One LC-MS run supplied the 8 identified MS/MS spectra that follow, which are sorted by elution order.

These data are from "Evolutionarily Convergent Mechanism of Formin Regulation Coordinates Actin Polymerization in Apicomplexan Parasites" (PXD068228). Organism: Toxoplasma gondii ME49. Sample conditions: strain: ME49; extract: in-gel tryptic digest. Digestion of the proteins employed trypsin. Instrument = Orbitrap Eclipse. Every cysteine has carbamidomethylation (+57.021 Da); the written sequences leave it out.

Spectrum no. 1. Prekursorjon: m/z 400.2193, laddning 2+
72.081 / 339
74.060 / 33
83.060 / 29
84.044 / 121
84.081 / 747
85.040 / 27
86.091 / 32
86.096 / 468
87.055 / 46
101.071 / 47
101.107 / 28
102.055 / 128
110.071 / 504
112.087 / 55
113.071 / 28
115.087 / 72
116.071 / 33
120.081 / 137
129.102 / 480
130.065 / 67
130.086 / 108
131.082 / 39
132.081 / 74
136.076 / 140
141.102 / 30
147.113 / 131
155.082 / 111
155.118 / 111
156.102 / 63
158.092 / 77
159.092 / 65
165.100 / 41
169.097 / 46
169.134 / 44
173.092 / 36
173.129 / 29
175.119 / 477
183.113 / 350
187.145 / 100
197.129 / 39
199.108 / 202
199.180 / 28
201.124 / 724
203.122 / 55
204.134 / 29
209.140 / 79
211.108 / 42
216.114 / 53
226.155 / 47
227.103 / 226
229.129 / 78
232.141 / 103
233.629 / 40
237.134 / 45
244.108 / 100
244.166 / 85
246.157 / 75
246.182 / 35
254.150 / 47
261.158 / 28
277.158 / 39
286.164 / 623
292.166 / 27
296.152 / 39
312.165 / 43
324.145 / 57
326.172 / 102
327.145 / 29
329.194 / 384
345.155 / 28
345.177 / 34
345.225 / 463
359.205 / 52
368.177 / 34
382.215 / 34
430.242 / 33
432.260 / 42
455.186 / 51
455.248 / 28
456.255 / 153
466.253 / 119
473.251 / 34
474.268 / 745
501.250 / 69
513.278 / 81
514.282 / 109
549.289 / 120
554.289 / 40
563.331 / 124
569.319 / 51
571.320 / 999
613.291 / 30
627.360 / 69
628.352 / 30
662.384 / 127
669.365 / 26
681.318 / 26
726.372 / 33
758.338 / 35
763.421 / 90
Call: EVPEVAR - 95%
Intensity explained: 41%; Bond coverage: 5 of 6; Source protein: DUF803 domain-containing protein (TGME49_312622, S8EUE6); Residues the ladder does not order: E1-V2
Matched peaks:
y5+: 571.320
y4+: 474.268
a2+: 201.124
y5++: 286.164
y1+: 175.119
y3+: 345.225
immonium V: 72.081
y4-H2O+: 456.255
a1+: 102.055
immonium E-H2O: 84.044
b3+: 326.172
y2-NH3+: 229.129
y1-NH3+: 158.092
y2+: 246.157
immonium R-NH3: 112.087
b2-H2O+: 211.108
b5+: 554.289
y5-H2O++: 277.158

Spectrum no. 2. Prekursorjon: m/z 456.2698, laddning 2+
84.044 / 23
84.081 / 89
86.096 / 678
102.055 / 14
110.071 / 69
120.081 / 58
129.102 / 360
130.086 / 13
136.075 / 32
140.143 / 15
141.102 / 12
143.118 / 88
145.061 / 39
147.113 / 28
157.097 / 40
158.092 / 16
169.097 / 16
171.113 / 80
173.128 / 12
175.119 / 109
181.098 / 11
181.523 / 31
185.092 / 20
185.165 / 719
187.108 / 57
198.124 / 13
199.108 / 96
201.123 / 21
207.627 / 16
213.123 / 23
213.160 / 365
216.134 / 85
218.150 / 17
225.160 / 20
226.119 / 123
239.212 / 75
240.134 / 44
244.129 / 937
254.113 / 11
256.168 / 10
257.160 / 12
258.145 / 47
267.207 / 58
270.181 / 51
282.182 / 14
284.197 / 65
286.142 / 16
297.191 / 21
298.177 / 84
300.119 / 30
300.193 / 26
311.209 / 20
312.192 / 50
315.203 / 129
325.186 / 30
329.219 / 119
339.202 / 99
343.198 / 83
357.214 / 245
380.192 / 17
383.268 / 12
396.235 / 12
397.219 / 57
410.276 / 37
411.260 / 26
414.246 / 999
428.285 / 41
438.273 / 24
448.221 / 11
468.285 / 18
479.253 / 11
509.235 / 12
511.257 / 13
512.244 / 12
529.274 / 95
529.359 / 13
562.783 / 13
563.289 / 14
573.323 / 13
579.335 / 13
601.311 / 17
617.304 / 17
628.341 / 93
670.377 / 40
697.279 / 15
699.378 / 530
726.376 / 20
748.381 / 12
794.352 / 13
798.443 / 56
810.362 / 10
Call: LVAVDPAAR - 99%
Intensity explained: 52%; Bond coverage: 6 of 8; Source protein: Protein kinase domain-containing protein (TGME49_321650, S8F8L2); Residues the ladder does not order: P6-A8
Matched peaks:
y4+: 414.246
a2+: 185.165
immonium L/I: 86.096
y7+: 699.378
b2+: 213.160
y1+: 175.119
y5+: 529.274
y6+: 628.341
internal-VA-CO: 143.118
internal-VA: 171.113
b3+: 284.197
y4-NH3+: 397.219
y8+: 798.443
internal-VAV: 270.181
internal-PAA: 240.134
internal-AVD: 286.142
y1-NH3+: 158.092
y4++: 207.627
internal-PA: 169.097
internal-PA-CO: 141.102
y5-NH3+: 512.244
y4-H2O+: 396.235
b4+: 383.268

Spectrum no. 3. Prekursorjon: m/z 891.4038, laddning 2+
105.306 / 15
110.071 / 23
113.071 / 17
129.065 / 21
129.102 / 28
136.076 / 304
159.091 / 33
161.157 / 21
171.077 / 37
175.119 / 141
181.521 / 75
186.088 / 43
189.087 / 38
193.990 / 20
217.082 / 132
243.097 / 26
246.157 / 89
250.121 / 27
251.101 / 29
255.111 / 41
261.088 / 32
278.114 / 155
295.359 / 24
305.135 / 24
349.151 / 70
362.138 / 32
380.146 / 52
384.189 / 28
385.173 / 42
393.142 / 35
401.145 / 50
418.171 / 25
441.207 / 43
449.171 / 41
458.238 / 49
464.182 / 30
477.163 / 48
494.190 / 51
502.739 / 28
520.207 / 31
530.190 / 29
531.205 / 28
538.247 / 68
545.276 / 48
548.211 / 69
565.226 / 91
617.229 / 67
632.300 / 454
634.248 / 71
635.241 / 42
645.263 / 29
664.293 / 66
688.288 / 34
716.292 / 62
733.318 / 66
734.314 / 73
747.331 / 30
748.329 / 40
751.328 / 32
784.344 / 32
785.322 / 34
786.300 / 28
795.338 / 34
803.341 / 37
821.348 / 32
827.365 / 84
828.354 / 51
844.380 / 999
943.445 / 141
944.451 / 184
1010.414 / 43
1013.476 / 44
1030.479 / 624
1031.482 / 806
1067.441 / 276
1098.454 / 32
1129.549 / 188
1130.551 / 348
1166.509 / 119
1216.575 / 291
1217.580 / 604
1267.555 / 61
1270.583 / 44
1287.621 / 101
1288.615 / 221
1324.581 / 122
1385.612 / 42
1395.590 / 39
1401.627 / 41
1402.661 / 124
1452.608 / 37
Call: TDLGAGTVGSQMSSEDAR - 90%
Intensity explained: 12%; Bond coverage: 10 of 17; Source protein: SWI2/SNF2 Brahma-like putative (TGME49_278440, S8GAJ1); Residues the ladder does not order: T1-D2, L3-A5, S10-Q11, S13-D16
Matched peaks:
y10+: 1067.441
y1+: 175.119
b2+: 217.082
y13+: 1324.581
y11+: 1166.509
y2+: 246.157
y6+: 664.293
y12+: 1267.555
y9+: 1010.414
a2+: 189.087
y7+: 795.338

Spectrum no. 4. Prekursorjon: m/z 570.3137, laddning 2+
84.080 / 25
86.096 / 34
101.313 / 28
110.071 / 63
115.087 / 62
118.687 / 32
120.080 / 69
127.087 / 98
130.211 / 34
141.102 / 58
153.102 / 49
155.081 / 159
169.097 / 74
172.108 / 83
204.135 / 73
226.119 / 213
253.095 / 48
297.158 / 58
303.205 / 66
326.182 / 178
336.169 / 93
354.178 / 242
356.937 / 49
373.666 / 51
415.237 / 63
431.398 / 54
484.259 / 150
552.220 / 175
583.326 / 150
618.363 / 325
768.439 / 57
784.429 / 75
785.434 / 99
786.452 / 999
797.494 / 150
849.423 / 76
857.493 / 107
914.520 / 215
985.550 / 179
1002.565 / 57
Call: GPAGAPAPFAVGK - 99%
Intensity explained: 74%; Bond coverage: 7 of 12; Source protein: C3H1-type domain-containing protein (TGME49_308870, A0A125YG75); Residues the ladder does not order: G1-P2, P6-A7, P8-A10, G12-K13
Matched peaks:
y8+: 786.452
y6+: 618.363
b5+: 354.178
y10+: 914.520
b3+: 226.119
y11+: 985.550
a5+: 326.182
b2+: 155.081
internal-PAPFA: 484.259
internal-PAPFAV: 583.326
y9+: 857.493
a2+: 127.087
b5-H2O+: 336.169
internal-PA: 169.097
y2+: 204.135
immonium F: 120.080
y3+: 303.205
internal-PFAV: 415.237
internal-PA-CO: 141.102
internal-PAGA: 297.158
immonium K-NH3: 84.080

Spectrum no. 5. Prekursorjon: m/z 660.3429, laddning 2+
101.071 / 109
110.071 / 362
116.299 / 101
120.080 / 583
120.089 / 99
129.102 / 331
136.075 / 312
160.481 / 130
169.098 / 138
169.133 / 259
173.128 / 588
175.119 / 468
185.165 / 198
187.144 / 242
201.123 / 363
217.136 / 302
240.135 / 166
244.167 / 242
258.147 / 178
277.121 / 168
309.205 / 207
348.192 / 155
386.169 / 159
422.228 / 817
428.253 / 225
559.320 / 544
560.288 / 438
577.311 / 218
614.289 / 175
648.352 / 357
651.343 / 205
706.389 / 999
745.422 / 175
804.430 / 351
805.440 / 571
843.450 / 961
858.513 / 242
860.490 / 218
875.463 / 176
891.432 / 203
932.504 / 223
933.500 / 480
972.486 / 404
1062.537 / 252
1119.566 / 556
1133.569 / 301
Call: SLFEHFGEVVR - 99%
Intensity explained: 51%; Bond coverage: 6 of 10; Source protein: RRM domain-containing protein (TGME49_206670, S8F8N1); Residues the ladder does not order: S1-L2, G7-V10
Matched peaks:
y6+: 706.389
y7+: 843.450
y7++: 422.228
a2+: 173.128
immonium F: 120.080
y9+: 1119.566
y5+: 559.320
y1+: 175.119
y9++: 560.288
y8+: 972.486
b2+: 201.123
immonium H: 110.071
precursor-H2O++: 651.343
b5+: 614.289
b3+: 348.192

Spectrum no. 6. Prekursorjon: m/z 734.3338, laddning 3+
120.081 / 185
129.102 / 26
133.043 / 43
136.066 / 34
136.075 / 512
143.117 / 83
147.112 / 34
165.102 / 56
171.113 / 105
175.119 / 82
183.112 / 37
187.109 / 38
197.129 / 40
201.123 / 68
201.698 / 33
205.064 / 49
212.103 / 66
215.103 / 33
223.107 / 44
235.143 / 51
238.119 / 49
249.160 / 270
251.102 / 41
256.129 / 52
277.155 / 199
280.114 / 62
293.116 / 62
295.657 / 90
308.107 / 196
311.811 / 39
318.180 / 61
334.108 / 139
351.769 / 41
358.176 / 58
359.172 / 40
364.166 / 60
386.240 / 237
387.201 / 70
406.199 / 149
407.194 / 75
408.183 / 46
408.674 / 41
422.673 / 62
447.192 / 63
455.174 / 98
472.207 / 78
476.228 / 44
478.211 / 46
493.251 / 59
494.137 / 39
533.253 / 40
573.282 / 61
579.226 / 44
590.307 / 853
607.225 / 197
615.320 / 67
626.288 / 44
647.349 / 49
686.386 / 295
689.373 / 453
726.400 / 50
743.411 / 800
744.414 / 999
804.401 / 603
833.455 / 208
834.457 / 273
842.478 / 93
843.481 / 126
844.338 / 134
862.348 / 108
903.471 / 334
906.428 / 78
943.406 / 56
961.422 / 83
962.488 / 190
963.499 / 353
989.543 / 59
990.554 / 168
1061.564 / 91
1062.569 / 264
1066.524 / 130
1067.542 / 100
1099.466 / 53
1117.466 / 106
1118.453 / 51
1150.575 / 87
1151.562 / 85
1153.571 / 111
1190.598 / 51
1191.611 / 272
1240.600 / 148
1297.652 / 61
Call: M[Oxidation]GEICPGTVSSYVDVPNFGR - 90%
Intensity explained: 38%; Bond coverage: 14 of 19; Source protein: Uncharacterized protein (TGME49_217510, S8G8Y2); Residues the ladder does not order: M1-G2, P6-T8, N17-G19
Matched peaks:
y5+: 590.307
y7+: 804.401
immonium Y: 136.075
y6+: 689.373
y8+: 903.471
b5+: 607.225
immonium F: 120.081
y11+: 1240.600
b3+: 334.108
b8-H2O+: 844.338
y9+: 1066.524
y10+: 1153.571
b8+: 862.348
b11-H2O+: 1117.466
y5++: 295.657
b9+: 961.422
y1+: 175.119
b4+: 447.192
y5-NH3+: 573.282
y4+: 493.251
b9-H2O+: 943.406
internal-PGT: 256.129
internal-PGT-H2O: 238.119
b2+: 205.064
y4-NH3+: 476.228
a5+: 579.226
immonium C(cam): 133.043
internal-PNF: 359.172
Probable second peptide in the scan: AVFCFVPPYPAAK [z=2] - y1+ 147.112, b2+ 171.113, b3+ 318.180, y4+ 386.240, b4+ 478.211, y7+ 743.411, y8+ 842.478, y9+ 989.543

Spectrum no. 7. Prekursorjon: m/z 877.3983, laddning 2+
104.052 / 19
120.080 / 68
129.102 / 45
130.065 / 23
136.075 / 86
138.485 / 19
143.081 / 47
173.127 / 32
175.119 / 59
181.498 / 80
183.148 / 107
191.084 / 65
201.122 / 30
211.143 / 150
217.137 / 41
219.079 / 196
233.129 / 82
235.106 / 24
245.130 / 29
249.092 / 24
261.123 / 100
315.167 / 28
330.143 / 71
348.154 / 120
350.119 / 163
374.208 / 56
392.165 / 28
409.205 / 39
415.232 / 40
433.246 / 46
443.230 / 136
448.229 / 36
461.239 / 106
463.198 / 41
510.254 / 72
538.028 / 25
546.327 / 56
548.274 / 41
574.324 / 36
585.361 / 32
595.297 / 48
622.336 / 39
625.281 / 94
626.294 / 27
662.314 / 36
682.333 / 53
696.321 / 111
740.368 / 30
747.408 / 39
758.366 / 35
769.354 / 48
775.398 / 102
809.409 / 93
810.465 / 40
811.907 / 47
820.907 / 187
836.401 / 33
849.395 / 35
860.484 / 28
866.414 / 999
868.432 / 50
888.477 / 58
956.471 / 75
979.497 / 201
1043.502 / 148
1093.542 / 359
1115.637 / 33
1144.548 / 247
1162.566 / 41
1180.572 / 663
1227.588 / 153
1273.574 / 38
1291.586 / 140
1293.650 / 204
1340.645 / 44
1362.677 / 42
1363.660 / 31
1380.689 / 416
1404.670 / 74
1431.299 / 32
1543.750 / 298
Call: SMMIM[Oxidation]TSFIADTFDK - 99%
Intensity explained: 23%; Bond coverage: 11 of 14; Residues the ladder does not order: S1-M2, F13-K15
Matched peaks:
y10+: 1144.548
b2+: 219.079
b3+: 350.119
y11-CH4SO+: 1227.588
y9+: 1043.502
y11+: 1291.586
y6+: 696.321
y5+: 625.281
y7+: 809.409
y8+: 956.471
y12+: 1404.670
y4+: 510.254
immonium F: 120.080
a2+: 191.084
y1-H2O+: 129.102
y3+: 409.205
y11-H2O+: 1273.574
internal-MIM[Oxidation]: 392.165
immonium M: 104.052

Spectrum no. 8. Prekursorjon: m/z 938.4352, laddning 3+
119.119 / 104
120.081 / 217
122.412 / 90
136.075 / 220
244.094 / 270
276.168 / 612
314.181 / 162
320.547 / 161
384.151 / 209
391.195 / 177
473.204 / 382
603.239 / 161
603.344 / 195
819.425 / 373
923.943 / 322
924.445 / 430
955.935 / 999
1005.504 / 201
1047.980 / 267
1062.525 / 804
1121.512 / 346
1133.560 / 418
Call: NESAAVFPSPPDM[Oxidation]SSFAGWTDLVDTR - 90%
Intensity explained: 87%; Bond coverage: 12 of 25; Source protein: Chorein N-terminal domain-containing protein (TGME49_291180, S8F0C5); Residues the ladder does not order: N1-E2, S3-A5, P8-S9, P10-F16, T20-D21, L22-V23, T25-R26
Matched peaks:
y17++: 955.935
y9+: 1062.525
y2+: 276.168
y17-CH4SO++ isotope: 924.445
y10+: 1133.560
b5+: 473.204
y7+: 819.425
y20++: 1121.512
y17-CH4SO++: 923.943
b2+: 244.094
y19++: 1047.980
immonium F: 120.081
b4-H2O+: 384.151
y8+: 1005.504
y5+: 603.344
y3+: 391.195